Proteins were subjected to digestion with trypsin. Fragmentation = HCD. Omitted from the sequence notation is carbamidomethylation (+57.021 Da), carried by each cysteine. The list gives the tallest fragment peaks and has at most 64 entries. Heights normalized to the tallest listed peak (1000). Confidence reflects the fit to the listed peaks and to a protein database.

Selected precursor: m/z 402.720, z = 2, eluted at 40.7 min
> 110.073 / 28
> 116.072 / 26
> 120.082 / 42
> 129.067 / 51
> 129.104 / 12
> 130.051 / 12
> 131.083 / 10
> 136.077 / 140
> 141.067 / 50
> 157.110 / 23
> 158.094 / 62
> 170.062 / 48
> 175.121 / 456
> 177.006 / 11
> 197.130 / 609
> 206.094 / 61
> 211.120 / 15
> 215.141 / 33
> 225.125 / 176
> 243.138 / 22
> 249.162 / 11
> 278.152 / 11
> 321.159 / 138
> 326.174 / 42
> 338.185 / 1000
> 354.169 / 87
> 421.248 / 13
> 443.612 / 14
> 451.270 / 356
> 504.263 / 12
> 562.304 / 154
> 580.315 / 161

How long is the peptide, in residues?
Residues: 6.

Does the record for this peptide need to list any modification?
Yes, the peptide carries cyclisation to pyroglutamate on the N-terminus.

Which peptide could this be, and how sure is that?
(-17.03)-QLEIYR
P(correct): 90%
Could also be: none in contention

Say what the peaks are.
175.121 y1, 338.185 y2, 451.270 y3, 580.315 y4, 225.125 b2, 354.169 b3, 157.110 y1-18, 158.094 y1-17, 321.159 y2-17, 562.304 y4-18, 197.130 a2, 326.174 a3, 215.141 int LE-28, 243.138 int LE, 136.077 imm. Y

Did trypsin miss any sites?
No missed cleavages.

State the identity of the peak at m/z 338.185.
m/z 338.185 is due to y2, that is, the last 2 residues (YR), charge 1+.